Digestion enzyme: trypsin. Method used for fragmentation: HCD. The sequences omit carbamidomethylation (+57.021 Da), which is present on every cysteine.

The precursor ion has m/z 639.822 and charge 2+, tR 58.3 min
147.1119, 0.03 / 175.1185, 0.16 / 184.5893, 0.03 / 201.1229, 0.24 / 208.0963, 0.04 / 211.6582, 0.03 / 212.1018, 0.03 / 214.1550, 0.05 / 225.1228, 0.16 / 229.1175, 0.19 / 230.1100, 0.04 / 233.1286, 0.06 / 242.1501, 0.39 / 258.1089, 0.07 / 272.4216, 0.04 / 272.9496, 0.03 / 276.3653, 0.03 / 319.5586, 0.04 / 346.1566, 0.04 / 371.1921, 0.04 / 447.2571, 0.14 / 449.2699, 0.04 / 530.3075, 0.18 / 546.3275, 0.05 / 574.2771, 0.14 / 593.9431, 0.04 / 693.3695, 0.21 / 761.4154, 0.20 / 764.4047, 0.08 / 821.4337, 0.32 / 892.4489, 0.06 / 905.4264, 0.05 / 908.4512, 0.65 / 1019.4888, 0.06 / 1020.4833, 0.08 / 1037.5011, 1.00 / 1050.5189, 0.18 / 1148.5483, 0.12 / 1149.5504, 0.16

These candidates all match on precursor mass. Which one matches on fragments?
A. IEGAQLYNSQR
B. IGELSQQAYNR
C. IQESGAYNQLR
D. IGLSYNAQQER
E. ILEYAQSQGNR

Answer: C
Series b and y, matched ions: 3 for A, 1 for B, 9 for C, 1 for D and 1 for E.

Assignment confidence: 0.90
Matched peaks:
- y1, 175.1185
- a2, 214.1550
- b2-NH3, 225.1228
- b2, 242.1501
- int(QE), 258.1089
- b3, 371.1921
- y4, 530.3075
- y10-H2O++, 574.2771
- y5, 693.3695
- y6, 764.4047
- y7, 821.4337
- y8, 908.4512
- y9-H2O, 1019.4888
- y9-NH3, 1020.4833
- y9, 1037.5011
- y10-NH3, 1148.5483
- y10-NH3 isotope, 1149.5504